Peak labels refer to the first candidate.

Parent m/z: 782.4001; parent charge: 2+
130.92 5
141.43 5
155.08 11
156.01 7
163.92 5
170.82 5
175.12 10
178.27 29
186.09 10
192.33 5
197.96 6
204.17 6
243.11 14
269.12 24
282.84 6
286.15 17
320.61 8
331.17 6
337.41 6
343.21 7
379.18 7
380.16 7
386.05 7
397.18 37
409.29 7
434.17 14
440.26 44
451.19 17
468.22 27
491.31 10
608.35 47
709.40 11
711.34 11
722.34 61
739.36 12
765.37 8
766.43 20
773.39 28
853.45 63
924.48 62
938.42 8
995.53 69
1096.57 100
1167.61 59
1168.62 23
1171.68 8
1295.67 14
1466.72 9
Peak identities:
mz,ion
155.08,b2
175.12,y1
243.11,internal-NQ
269.12,b3
343.21,y3
379.18,b4-H2O
397.18,b4
440.26,y4
451.19,b5-NH3
468.22,b5
608.35,y6
709.40,y7
711.34,b8
766.43,y8
773.39,parent-H2O(2+)
853.45,y9
924.48,y10
938.42,b11-H2O
995.53,y11
1096.57,y12
1167.61,y13
1295.67,y14
1466.72,y16
Hits:
* PGNQATAASGTPAPPAR [confident, 99%]
Mods: none
Molecular formula: C65H106N22O23
Calculated monoisotopic mass: 1562.7801 Da
Explained intensity: 71%
Protein: Y-box-binding protein 2 (Ybx2, Q9Z2C8)
Protein positions: 68-84
Neutral mass: 1562.786 Da
Termini: one end was not made by the enzyme
Order taken from the database: P12-A13, P15-A16

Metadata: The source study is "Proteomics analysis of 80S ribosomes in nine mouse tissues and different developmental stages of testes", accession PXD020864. The sample comes from Mus musculus. Sample conditions: material: testis; time: adult; extract: 80S ribosome (monosome) proteins. The digesting enzyme was trypsin. Fragmentation was carried out by HCD, with Orbitrap Fusion Lumos as the instrument.